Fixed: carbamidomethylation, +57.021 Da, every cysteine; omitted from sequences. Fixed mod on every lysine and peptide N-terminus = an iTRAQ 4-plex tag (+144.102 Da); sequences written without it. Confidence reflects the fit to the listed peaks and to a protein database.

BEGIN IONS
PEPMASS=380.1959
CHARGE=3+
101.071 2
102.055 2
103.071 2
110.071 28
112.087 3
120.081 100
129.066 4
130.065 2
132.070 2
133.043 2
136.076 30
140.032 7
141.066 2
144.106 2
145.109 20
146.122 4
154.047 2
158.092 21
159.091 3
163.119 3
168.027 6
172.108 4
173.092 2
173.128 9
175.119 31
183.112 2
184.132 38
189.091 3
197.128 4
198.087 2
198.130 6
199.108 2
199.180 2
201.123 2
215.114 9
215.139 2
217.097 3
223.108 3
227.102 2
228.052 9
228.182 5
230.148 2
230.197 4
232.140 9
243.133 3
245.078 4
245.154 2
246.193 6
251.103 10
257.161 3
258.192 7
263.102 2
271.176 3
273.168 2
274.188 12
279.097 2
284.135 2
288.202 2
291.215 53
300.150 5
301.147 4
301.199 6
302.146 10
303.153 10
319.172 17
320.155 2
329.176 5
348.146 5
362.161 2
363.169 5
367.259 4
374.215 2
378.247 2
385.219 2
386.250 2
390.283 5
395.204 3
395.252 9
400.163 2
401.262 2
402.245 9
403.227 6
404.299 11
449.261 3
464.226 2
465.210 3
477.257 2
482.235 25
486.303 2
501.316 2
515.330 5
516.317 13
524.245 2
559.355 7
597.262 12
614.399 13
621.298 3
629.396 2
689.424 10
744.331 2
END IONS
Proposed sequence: LHFDYSGR 0.99
Modified residues: only the fixed ones; Molecular formula: C49[13C]3H75N14[15N]O14; Calculated mass: 1137.5689 Da; Precursor error: -2.6 ppm; Bond coverage: 7 of 7; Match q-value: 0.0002; Protein: Protein SPMIP3 (SPMIP3, Q9DAA7); Taxon: Mus musculus; Observed mass: 1137.566 Da; Order not fixed by the main ion series: none
Fragment assignments: 110.071: Imm-H | 112.087: Imm-R-NH3 | 120.081: Imm-F | 136.076: Imm-Y | 145.109: intact tag | 158.092: y(1)-NH3 | 175.119: y(1) | 198.130: b(2)^2 | 215.114: y(2)-NH3 | 223.108: int YS-CO | 230.197: a(1) | 232.140: y(2) | 251.103: int YS | 258.192: b(1) | 263.102: int FD | 279.097: int DY | 302.146: y(3)-NH3 | 319.172: y(3) | 329.176: b(4)^2 | 367.259: a(2) | 395.252: b(2) | 400.163: int HFD | 464.226: y(4)-H2O | 465.210: y(4)-NH3 | 482.235: y(4) | 597.262: y(5) | 744.331: y(6)

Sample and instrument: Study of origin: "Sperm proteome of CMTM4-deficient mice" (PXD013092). The sample originates from Mus musculus. Sample conditions: material: sperm; itraq mix: Cmtm4 knockout and wild type. The peptides result from digestion with trypsin. Acquisition was done on Q Exactive.